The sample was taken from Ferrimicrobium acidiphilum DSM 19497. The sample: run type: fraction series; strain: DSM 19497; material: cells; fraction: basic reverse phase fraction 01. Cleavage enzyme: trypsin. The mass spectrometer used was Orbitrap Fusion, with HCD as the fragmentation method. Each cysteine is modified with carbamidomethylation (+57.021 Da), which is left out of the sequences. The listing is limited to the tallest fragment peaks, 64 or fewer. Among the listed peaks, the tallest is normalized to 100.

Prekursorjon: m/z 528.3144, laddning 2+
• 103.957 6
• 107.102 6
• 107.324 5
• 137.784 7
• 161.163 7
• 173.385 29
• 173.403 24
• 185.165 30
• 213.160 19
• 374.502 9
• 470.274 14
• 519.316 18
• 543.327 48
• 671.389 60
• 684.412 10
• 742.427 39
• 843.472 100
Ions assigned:
mz,ion
543.327,y5
671.389,y7 +GA
742.427,y8 +A
843.472,y9 +T
213.160,b2 +VL
470.274,y10-NH3++
185.165,a2
519.316,p-H2O++
Possible identities:
1. VLTAGAPAVTR: highly likely, 90%
Elemental formula: C46H82N14O14
Calculated mass: 1054.6135 Da
Precursor mass error: +0.7 ppm
Share of listed intensity explained: 76%
Bond coverage: 4 of 10
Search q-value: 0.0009
Observed mass: 1054.614 Da
Specificity: one end was not made by the enzyme
Order not fixed by the main ion series: V1-L2, G5-A6, P7-R11